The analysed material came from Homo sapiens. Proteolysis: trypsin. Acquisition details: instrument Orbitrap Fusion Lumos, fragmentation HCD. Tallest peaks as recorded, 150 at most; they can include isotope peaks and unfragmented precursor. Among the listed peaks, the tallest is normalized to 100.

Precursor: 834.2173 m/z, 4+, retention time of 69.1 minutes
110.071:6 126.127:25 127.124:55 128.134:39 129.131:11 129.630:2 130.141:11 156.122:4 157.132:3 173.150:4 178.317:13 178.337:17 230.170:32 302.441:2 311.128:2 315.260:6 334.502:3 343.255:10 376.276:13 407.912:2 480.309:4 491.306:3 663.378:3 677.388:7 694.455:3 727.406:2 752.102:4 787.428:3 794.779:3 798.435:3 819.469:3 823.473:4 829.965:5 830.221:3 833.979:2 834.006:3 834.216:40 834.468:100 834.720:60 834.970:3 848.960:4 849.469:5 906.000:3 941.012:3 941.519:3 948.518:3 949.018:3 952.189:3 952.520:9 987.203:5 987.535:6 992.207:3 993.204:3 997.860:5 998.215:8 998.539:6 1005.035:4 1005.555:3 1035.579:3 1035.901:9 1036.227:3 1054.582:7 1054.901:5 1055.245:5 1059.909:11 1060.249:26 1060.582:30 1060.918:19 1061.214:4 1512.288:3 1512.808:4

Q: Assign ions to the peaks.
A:
  834.468 precursor^4+ iso1
  834.720 precursor^4+ iso2
  127.124 reporter
  834.216 precursor^4+
  128.134 reporter
  230.170 tag ion
  126.127 reporter
  376.276 y1
  129.131 reporter
  130.141 reporter
  343.255 b1
  952.520 b6
  677.388 y3
  315.260 a1
  110.071 immonium H
  997.860 y18^3+
  829.965 precursor-17^4+
  849.469 b10^2+ iso1
  480.309 b2
  1005.035 b13^2+
  823.473 b5
  848.960 b10^2+
  663.378 y6^2+
  830.221 precursor-17^4+ iso1
  941.012 b12^2+
  941.519 b12^2+ iso1
  794.779 y13^3+
  694.455 b4
  491.306 y2
  834.970 precursor^4+ iso3
  952.189 y17^3+
  819.469 y9^2+
  787.428 internal QK[TMT6plex]WD
  948.518 y11^2+
  949.018 y11^2+ iso1
  727.406 y7^2+

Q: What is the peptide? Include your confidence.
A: [TMT6plex]-LHTLEEEK[TMT6plex]EELAQYQK[TMT6plex]WDK[TMT6plex], 0.99